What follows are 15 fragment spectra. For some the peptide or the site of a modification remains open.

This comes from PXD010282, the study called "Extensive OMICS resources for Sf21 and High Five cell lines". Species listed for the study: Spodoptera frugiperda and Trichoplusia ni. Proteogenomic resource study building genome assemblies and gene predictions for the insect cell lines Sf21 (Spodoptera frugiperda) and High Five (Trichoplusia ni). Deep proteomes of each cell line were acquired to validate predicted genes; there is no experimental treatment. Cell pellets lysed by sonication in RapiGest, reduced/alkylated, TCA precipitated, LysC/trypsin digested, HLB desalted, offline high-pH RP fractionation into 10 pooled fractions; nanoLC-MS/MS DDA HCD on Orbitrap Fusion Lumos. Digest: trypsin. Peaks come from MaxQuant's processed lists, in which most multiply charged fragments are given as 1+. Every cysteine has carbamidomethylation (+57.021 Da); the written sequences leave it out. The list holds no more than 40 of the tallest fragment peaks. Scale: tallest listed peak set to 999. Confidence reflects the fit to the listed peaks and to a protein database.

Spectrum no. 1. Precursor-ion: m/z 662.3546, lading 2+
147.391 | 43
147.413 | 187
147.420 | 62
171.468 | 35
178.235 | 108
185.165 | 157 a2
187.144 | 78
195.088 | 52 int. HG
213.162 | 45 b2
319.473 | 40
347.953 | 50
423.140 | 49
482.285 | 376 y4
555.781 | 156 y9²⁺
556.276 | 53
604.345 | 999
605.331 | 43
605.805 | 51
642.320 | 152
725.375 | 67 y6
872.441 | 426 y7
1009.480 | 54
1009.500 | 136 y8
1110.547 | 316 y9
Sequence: IVTHFQDHGLR via the M+1 peak
Estimated confidence: 99%
Mods: none | Source protein: Nucleoside diphosphate kinase 7-like (LOC113501778, A0A7E5WF89) | Protein positions: 111-121 | Organism: Trichoplusia ni

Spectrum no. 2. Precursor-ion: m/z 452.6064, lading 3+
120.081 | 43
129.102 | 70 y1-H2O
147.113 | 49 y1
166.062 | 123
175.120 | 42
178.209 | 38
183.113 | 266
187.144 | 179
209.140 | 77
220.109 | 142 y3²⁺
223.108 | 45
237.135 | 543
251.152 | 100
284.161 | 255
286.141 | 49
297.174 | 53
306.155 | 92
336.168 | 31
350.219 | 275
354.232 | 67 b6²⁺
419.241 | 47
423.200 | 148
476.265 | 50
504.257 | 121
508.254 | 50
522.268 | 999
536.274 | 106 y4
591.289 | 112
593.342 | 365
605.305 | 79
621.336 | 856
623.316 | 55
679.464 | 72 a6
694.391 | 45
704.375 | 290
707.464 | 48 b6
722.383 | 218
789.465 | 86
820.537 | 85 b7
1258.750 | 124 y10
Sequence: PLNRILLPYEK
Estimated confidence: 60%
Other candidates: another sequence or form (40%)

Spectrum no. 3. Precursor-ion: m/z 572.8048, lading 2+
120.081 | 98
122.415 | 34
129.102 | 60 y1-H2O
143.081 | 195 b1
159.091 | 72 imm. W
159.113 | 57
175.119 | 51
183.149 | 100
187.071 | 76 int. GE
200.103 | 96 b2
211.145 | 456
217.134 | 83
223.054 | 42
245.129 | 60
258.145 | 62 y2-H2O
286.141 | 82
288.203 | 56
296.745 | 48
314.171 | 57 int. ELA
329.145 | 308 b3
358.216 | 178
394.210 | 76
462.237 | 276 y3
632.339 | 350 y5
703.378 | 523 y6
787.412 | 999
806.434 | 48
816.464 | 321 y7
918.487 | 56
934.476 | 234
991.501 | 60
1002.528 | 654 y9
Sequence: [Carbamyl]-VGELAGIWEK
Estimated confidence: 85%
Other candidates: another sequence or form (15%)
Mods: carbamylation on the N-terminus | Source protein: Spectrin alpha chain isoform X1 (LOC113494614, A0A7E5VKL6) | Protein positions: 657-666 | Organism: Trichoplusia ni

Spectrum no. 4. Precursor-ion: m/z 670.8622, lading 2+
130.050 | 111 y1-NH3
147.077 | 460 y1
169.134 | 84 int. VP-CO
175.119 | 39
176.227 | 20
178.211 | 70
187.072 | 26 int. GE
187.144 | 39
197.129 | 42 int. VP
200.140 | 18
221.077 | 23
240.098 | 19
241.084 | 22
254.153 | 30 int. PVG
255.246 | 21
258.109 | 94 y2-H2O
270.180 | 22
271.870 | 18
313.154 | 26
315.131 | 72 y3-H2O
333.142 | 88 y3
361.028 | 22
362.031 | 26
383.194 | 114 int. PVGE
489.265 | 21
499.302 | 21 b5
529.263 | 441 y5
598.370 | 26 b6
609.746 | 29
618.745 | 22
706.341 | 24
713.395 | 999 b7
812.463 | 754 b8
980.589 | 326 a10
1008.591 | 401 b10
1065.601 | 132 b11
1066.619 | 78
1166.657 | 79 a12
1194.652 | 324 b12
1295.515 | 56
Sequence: RTGAIVDVPVGEQ
Estimated confidence: 99%
Mods: none | Termini: one end was not made by the enzyme

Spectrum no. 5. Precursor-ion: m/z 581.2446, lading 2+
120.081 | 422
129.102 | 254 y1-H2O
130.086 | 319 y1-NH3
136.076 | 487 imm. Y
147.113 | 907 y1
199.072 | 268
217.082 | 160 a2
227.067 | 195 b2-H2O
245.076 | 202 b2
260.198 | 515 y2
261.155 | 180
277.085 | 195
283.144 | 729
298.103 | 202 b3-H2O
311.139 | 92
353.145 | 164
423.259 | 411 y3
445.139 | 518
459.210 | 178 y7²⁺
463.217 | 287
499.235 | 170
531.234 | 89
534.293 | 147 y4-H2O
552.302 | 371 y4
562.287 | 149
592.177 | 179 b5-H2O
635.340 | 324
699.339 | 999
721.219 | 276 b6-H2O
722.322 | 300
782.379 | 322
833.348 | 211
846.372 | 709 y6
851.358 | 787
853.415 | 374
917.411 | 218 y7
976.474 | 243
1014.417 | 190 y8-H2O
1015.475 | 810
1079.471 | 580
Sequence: EDAM[Dioxidation]MEYLK
Estimated confidence: 55%
Other candidates: EDAMM[Dioxidation]EYLK (35%)
The peaks do not settle the modification site.

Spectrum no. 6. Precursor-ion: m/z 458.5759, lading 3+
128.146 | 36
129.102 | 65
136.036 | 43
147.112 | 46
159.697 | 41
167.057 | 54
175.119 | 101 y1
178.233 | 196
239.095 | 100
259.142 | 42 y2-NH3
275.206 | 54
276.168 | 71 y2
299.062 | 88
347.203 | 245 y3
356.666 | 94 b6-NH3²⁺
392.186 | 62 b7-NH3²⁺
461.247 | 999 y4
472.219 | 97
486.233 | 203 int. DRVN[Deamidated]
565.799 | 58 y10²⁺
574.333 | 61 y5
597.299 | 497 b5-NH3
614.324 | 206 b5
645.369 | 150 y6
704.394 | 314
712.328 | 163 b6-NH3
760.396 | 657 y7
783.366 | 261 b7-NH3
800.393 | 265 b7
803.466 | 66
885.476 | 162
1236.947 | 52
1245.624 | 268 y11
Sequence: KDRVN[Deamidated]DALNATR
Estimated confidence: 95%
Mods: deamidation on N5

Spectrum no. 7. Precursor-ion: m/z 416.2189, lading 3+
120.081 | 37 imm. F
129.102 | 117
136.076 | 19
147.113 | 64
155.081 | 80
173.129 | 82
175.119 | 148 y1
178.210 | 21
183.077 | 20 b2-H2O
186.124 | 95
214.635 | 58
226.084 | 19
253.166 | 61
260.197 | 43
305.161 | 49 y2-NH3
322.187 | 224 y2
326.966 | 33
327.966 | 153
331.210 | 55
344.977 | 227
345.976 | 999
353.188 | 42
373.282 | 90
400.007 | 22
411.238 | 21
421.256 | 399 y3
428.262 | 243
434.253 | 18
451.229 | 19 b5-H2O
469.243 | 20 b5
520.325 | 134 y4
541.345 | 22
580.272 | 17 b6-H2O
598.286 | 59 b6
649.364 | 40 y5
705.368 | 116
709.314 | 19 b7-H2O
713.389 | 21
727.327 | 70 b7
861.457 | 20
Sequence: EAGKT[Dehydrated]EEVVFR
Estimated confidence: 70%
Other candidates: E[Dehydrated]AGKTEEVVFR (15%); another sequence or form (15%)
The peaks do not settle the modification site.

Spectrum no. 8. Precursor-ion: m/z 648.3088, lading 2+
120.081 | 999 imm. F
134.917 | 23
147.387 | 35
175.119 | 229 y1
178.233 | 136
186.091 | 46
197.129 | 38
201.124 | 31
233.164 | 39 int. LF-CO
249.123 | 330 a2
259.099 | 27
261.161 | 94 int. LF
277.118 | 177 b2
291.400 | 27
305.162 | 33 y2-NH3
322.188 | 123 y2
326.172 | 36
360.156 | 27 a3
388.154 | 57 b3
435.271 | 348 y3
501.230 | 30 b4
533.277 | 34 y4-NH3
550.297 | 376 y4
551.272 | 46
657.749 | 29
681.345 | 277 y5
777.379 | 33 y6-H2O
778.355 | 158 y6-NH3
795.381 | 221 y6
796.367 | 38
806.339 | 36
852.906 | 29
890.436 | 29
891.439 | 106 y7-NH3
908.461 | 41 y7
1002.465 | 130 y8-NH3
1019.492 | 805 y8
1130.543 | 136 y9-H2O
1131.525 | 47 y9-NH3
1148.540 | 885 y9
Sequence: FEE[Dehydrated]LNMDLFR
Estimated confidence: 90%
Mods: dehydration on E3

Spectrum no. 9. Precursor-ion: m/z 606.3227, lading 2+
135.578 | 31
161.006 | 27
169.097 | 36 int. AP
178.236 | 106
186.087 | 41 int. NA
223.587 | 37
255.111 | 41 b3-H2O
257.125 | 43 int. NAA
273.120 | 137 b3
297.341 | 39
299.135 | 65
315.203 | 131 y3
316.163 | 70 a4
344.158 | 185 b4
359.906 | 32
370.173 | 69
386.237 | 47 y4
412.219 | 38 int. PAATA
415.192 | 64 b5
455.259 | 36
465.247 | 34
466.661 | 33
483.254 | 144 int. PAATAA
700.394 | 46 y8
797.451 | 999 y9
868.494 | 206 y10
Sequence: ASNAAPAATAAPAK
Estimated confidence: 90%
Mods: none | Source protein: Probable elongation factor 1-delta isoform X1 (LOC113496314, A0A7E5VSF0) | Protein positions: 124-137 | Organism: Trichoplusia ni | Termini: one end was not made by the enzyme

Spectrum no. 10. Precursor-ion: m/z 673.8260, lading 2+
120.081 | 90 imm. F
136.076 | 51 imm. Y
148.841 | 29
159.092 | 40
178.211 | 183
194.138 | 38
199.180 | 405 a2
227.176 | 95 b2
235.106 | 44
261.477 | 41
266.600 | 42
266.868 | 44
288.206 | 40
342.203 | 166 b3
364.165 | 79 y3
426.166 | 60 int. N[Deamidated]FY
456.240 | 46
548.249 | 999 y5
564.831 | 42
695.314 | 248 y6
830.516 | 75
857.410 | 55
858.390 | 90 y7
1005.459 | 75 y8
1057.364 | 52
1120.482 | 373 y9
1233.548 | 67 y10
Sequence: ILN[Deamidated]FYFPSCGK
Estimated confidence: 99%
Mods: deamidation on N3

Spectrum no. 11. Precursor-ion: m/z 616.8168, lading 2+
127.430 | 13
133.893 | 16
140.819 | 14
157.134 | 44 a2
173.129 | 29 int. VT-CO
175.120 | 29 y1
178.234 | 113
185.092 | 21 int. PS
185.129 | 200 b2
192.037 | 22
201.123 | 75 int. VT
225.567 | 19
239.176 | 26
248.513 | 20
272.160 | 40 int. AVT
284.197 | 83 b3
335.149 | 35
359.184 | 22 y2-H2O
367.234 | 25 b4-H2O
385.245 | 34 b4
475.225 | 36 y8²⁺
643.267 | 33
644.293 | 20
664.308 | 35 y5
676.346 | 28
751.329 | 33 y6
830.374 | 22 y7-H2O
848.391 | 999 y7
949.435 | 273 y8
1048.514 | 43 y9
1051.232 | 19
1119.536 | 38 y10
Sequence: IAVTPSGETW[Oxidation]R
Estimated confidence: 70%
Other candidates: another sequence or form (30%)

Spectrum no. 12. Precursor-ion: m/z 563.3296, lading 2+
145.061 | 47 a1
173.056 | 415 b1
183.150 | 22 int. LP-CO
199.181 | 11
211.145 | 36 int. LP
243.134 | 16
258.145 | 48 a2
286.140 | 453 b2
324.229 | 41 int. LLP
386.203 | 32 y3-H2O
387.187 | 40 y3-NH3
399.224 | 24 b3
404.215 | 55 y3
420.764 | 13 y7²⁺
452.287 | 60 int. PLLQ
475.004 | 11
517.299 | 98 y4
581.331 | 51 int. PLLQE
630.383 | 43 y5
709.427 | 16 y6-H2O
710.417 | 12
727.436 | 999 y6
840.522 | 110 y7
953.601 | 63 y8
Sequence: [Carbamyl]-ELLPLLQEK
Estimated confidence: 90%
Mods: carbamylation on the N-terminus | Source protein: Glutamate--cysteine ligase (LOC113492726, A0A7E5VCZ2) | Protein positions: 107-115 | Organism: Trichoplusia ni

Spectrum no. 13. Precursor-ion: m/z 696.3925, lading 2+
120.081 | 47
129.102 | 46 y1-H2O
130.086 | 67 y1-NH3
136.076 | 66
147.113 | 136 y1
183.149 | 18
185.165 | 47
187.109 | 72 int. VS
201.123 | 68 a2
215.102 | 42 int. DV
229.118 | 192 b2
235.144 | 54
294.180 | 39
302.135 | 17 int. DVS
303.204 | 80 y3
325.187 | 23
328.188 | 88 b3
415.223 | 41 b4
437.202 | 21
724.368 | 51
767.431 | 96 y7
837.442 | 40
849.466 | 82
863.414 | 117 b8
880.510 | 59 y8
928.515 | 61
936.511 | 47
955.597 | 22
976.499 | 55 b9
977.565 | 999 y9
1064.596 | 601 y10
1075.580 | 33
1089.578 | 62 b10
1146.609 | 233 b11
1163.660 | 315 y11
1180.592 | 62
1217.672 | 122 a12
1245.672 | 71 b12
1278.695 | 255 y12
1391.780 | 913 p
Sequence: LDVSPITDIIGVK and a sodium ion in place of a proton (+21.982 Da), position not fixed by the fragments
Estimated confidence: 90%

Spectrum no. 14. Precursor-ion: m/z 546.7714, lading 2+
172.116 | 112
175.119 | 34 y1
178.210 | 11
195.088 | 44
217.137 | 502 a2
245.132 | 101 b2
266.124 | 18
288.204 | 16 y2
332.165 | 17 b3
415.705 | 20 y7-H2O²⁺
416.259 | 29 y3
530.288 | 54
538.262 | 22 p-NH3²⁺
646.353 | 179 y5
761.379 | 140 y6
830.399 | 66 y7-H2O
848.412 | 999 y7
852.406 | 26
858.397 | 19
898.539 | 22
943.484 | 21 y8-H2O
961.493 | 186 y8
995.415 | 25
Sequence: MLSDTEQLR
Estimated confidence: 99%
Mods: none | Termini: one end was not made by the enzyme

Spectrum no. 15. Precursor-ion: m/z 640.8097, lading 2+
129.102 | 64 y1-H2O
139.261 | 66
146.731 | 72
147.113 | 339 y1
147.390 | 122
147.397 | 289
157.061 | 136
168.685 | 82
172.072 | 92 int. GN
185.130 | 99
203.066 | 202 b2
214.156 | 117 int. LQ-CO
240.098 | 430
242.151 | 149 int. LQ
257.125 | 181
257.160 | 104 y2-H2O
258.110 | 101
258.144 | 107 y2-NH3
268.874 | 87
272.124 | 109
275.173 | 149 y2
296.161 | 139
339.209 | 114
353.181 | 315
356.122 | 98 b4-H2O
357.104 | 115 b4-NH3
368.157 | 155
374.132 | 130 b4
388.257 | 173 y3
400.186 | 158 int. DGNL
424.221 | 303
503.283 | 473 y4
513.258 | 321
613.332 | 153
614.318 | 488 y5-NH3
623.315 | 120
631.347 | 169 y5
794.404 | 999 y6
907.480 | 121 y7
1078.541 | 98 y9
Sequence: SDGNLYQN[Deamidated]LQK
Estimated confidence: 98%
Mods: deamidation on N8 | Source protein: Acyl-coenzyme A oxidase (LOC113508797, A0A7E5X5H0) | Protein positions: 654-664 | Organism: Trichoplusia ni